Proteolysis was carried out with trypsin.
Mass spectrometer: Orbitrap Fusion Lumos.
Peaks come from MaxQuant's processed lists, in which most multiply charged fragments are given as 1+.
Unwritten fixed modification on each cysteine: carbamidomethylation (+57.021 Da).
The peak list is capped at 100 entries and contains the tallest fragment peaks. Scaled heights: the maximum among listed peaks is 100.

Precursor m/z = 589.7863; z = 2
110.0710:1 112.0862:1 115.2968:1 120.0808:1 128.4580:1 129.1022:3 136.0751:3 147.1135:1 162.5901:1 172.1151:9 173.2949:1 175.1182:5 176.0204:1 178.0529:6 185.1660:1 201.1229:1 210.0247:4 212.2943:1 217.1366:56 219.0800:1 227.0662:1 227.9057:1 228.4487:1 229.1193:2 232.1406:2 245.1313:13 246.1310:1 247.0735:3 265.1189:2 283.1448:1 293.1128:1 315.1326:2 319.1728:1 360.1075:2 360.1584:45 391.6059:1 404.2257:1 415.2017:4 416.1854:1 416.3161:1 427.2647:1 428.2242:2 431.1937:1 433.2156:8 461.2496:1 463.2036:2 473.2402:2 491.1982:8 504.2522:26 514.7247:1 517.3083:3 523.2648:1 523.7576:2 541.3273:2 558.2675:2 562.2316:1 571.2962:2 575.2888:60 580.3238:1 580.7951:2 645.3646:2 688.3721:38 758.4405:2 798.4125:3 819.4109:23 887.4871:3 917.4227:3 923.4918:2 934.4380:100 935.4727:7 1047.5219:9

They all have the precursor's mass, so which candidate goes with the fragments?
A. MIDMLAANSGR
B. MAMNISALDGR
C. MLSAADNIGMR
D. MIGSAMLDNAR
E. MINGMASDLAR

A, namely MIDMLAANSGR.

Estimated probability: 99%
Fragment matches: y(1) = 175.12, y(2) = 232.14, y(3) = 319.17, y(4) = 433.22, y(5) = 504.25, y(6) = 575.29, y(7) = 688.37, y(8) = 819.41, y(9) = 934.44, y(10) = 1047.52, b(2) = 245.13, b(3) = 360.16, b(4) = 491.20, y(4)-H2O = 415.20, y(4)-NH3 = 416.19, y(6)-NH3 = 558.27, a(2) = 217.14, a(4) = 463.20, ID-CO internal = 201.12, DM-CO internal = 219.08, ID internal = 229.12, DM internal = 247.07, DMLA internal = 431.19, IDML internal = 473.24, immonium R-NH3 = 112.09